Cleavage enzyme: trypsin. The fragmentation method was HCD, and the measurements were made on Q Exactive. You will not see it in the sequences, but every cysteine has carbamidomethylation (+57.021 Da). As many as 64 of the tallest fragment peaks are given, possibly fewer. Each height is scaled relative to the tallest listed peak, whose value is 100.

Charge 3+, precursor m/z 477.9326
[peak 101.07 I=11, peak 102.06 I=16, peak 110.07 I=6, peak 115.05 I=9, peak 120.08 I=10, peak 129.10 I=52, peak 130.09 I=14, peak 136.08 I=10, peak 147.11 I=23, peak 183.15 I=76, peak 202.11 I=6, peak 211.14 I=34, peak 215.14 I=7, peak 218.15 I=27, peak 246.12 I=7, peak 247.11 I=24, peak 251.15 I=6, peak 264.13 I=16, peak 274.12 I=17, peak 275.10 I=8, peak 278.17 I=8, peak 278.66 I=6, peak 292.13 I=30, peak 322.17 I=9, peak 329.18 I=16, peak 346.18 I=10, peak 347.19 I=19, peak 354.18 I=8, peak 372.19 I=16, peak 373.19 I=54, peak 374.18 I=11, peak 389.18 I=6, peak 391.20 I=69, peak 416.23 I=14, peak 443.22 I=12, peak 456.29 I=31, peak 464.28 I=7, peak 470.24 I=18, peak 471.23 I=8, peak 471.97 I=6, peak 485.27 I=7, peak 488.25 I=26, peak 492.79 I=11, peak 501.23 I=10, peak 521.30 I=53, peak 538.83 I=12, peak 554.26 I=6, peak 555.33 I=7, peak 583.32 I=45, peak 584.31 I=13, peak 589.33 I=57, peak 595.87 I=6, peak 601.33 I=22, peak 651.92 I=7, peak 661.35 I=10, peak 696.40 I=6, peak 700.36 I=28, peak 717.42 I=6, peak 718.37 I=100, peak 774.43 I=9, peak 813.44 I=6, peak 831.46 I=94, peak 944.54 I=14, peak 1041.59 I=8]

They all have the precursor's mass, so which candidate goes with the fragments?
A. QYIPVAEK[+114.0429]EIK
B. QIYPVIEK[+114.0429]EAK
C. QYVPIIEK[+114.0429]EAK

QYVPIIEK[+114.0429]EAK, listed as C. b and y ion matches: 5 for A, 8 for B and 14 for C.

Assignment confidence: very strong, 99%
Peaks accounted for: a1 = 101.07, imm(E) = 102.06, y1-H2O = 129.10, y1-NH3 = 130.09, imm(Y) = 136.08, y1 = 147.11, int. PI-CO = 183.15, int. PI = 211.14, y2 = 218.15, a2 = 264.13, b2-H2O = 274.12, b2-NH3 = 275.10, b2 = 292.13, y3-H2O = 329.18, y3 = 347.19, int. EK[+114.0429]-H2O = 354.18, int. EK[+114.0429] = 372.19, b3-H2O = 373.19, b3 = 391.20, y6(2+) = 416.23, int. K[+114.0429]EA = 443.22, b4-H2O = 470.24, b4-NH3 = 471.23, int. IEK[+114.0429] = 485.27, b4 = 488.25, int. EK[+114.0429]E = 501.23, y8(2+) = 521.30, b5-H2O = 583.32, y4 = 589.33, b5 = 601.33, b6-H2O = 696.40, y5-H2O = 700.36, y5 = 718.37, y6-H2O = 813.44, y6 = 831.46, y7 = 944.54, y8 = 1041.59